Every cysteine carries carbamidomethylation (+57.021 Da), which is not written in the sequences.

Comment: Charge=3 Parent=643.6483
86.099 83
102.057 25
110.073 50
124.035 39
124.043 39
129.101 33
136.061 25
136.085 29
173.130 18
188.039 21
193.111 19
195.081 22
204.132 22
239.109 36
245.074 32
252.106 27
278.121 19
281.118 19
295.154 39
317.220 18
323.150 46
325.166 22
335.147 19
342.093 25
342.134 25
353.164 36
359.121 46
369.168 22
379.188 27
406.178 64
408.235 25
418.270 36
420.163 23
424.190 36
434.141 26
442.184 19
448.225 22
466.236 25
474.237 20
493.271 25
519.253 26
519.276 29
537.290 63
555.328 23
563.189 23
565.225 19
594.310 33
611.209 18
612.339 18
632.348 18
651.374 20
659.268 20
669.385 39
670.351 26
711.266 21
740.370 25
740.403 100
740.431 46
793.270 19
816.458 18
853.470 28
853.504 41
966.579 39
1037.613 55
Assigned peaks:
204.132  y(2)
317.220  y(3)
418.270  y(4)
555.328  y(5)
612.339  y(6)
740.403  y(8)
853.504  y(9)
966.579  y(10)
1037.613  y(11)
434.141  b(4)
793.270  b(7)
323.150  int AGGH
359.121  int NDE
86.099  Imm-L/I
102.057  Imm-E
110.073  Imm-H
Proposed sequence: GM[Oxidation]NDEETVALIAGGHTLGK
Confidence: near certain
Mods: oxidation on M2
Error: -4.1 ppm
Matched intensity: 33%
Bonds covered: 11 of 18
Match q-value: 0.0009
Protein match: Catalase-peroxidase 1 (katG1, Q7A978)
Species: Escherichia coli
Termini: one end was not made by the enzyme

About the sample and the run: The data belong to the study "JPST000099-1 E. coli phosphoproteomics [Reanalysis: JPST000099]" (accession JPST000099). Sample source (organism): Escherichia coli. Conditions of this sample: extract: phosphopeptide enrichment. For digestion, trypsin was used. Instrument of acquisition: TripleTOF 5600.